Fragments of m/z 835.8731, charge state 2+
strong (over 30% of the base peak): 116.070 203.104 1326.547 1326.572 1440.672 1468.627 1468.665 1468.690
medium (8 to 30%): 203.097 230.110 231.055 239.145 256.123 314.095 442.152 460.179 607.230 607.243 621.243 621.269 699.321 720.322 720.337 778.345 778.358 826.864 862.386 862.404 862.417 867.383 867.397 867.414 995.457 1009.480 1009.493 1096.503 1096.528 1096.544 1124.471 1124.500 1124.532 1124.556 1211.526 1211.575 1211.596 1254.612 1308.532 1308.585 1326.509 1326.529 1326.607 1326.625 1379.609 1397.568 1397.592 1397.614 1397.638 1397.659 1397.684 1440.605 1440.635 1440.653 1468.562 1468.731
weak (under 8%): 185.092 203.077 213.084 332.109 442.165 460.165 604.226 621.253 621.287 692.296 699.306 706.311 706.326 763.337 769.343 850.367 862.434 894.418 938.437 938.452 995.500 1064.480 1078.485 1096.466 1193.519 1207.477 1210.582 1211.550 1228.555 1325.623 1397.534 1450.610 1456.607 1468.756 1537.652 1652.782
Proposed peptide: DDTQFVRFDSDAASP
Match confidence: 99%
Elemental formula: C71H103N19O28 | Calculated monoisotopic mass: 1669.7220 Da | Precursor mass error: +5.8 ppm | Cleavages seen: 14 of 14 | Order not shown by the fragments: none
Ion assignments: {"1326.572": "b11", "1468.627": "b13", "116.070": "y1", "203.104": "y2", "1440.672": "y13", "1124.500": "b9", "1397.592": "b12", "1096.503": "a9", "1440.635": "a13", "1211.575": "y11", "778.345": "b14^2+", "1308.532": "b11-18", "230.110": "int. AAS", "1211.526": "b10", "1379.609": "b12-18", "778.358": "y14^2+", "607.230": "b5", "826.864": "precursor-18^2+", "1009.480": "b8", "231.055": "b2", "256.123": "y3-18", "442.152": "b4-18", "862.404": "b7", "314.095": "b3-18", "706.311": "b6", "699.306": "b12^2+", "460.165": "b4", "1537.652": "b14-18", "1450.610": "b13-18", "185.092": "y2-18", "1193.519": "b10-18", "769.343": "b14-18^2+", "332.109": "b3", "1064.480": "y10"}

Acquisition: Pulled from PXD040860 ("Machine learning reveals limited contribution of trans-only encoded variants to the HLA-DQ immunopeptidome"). The sample was sourced from Homo sapiens. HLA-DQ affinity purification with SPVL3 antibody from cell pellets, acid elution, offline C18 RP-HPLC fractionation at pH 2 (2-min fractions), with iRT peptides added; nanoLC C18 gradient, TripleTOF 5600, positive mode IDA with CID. Sample conditions: run type: fraction series; strain: IHW09031; material: HLA-homozygous B lymphoblastoid cells; medium: RPMI with 15% fetal bovine serum and sodium pyruvate; extract: HLA-DQ-bound peptides (SPVL3 antibody affinity eluate); fraction: RP-HPLC fraction 20. No protease was added before measurement. For these measurements the instrument was TripleTOF 5600.